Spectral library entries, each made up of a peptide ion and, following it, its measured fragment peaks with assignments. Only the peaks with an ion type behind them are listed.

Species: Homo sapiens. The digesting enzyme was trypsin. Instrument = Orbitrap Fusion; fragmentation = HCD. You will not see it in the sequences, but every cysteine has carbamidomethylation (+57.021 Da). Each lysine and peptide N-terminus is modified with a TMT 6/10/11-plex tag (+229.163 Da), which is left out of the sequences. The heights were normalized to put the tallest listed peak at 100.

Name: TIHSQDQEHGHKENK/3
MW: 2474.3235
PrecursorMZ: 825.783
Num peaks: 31
230.170 72 whole tag
303.220 12 a1
331.218 46 b1
376.275 21 y1
444.301 45 b2
488.815 13 y4 2+
490.318 32 y2
557.340 15 y5 2+
581.360 26 b3
585.852 67 y6 2+
619.361 30 y3
653.322 15 b9 2+
654.384 100 y7 2+
668.397 14 b4
718.903 19 y8 2+
782.931 44 y9 2+
819.778 93 p-H2O 3+
911.477 67 b6
928.990 25 b12 2+
947.992 35 y12 2+
948.493 50 y12 2+ iso1
976.618 25 y4
1007.521 12 y13-H2O 2+
1016.524 48 y13 2+
1039.532 14 b7
1073.063 38 y14 2+
1168.575 38 b8
1170.699 32 y6
1277.638 17 a9
1305.634 13 b9
1306.629 14 b9 iso1
Confidence: very high, 99%

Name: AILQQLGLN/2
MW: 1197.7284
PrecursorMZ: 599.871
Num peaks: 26
101.071 17 immonium Q
133.061 48 y1
143.118 11 int(LG-CO)
171.113 10 int(LG)
229.118 8 y2-NH3
230.170 14 whole tag
242.149 6 int(LQ)
246.145 13 y2
257.124 5 int(QQ)
299.171 4 int(QLG)
301.207 6 b1
303.166 4 y3
386.296 3 a2
414.292 31 b2
416.249 3 y4
527.375 67 b3
627.440 5 a4
655.434 68 b4
755.499 14 a5
766.466 4 b5-NH3
783.493 100 b5
868.580 7 a6
896.577 22 b6
936.572 9 b7-NH3
953.598 64 b7
1066.681 4 b8
Confidence: very high, 99%

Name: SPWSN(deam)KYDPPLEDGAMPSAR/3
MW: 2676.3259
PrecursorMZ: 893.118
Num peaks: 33
175.119 5 y1
230.170 18 whole tag
289.207 6 a1
317.202 16 b1
413.216 3 y4-NH3
430.242 4 y4
552.265 2 int(PPLED)
561.282 2 y5
580.328 3 b6 2+
600.333 2 b3
620.806 3 y12 2+
636.357 13 int(N(deam)KY)
661.860 2 b7 2+
687.370 2 b4
689.340 22 y7
710.370 3 b8-H2O 2+
719.375 100 b8 2+
751.381 2 int(N(deam)KYD)
784.383 2 b5-H2O
802.394 23 b5
804.367 3 y8
872.971 1 b11 2+
938.479 14 y15 2+
995.007 3 b13 2+
1059.035 2 b15 2+
1143.548 5 y11
1181.076 5 y19 2+
1222.595 3 y12-H2O
1223.583 4 y12-NH3
1224.585 5 y12-NH3 iso1
1240.599 94 y12
1437.737 4 b8
1518.698 1 y14
Confidence: very high, 99%

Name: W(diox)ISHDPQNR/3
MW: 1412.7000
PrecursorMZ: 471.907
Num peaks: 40
110.071 41 immonium H
112.086 1 immonium R-NH3
158.092 1 y1-NH3
175.119 8 y1
197.103 1 int(SH-CO)
225.098 3 int(SH)
226.119 3 int(PQ)
230.170 8 whole tag
249.127 1 y4-NH3 2+
253.093 8 int(HD)
257.640 6 y4 2+
272.135 3 y2-NH3
289.162 2 y2
340.125 4 int(SHD)
340.160 2 int(PQN)
383.683 5 y6 2+
384.206 4 b4-H2O 2+
393.210 5 b4 2+
400.193 3 y3-NH3
417.220 4 y3
427.201 2 y7 2+
441.719 3 b5-H2O 2+
448.239 32 b1
450.724 18 b5 2+
453.209 1 int(ISHD)
465.902 2 p-H2O 3+
496.262 1 y4-H2O
497.246 7 y4-NH3
514.273 100 y4
533.328 2 a2
561.323 17 b2
612.276 2 y5-NH3
620.360 3 a3
629.300 13 y5
630.348 13 b3-H2O
648.356 41 b3
766.360 5 y6
853.393 4 y7
900.442 4 b5
966.473 1 y8
Confidence: high, 90%

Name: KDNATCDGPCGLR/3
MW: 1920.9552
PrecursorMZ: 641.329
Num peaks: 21
158.092 5 y1-NH3
175.119 23 y1
230.170 14 whole tag
351.731 52 b2 2+
408.752 12 b3 2+
444.270 9 b4 2+
494.796 8 b5 2+
495.298 8 b5 2+ iso1
574.810 5 b6 2+
602.307 6 y5
623.813 4 b7-NH3 2+
632.324 100 b7 2+
635.324 14 p-H2O 3+
635.653 29 p-NH3 3+
659.330 86 y6
774.358 8 y7
789.382 8 b10 2+
817.886 12 b11 2+
934.385 12 y8
1035.434 12 y9
1220.512 20 y11
Confidence: very high, 99%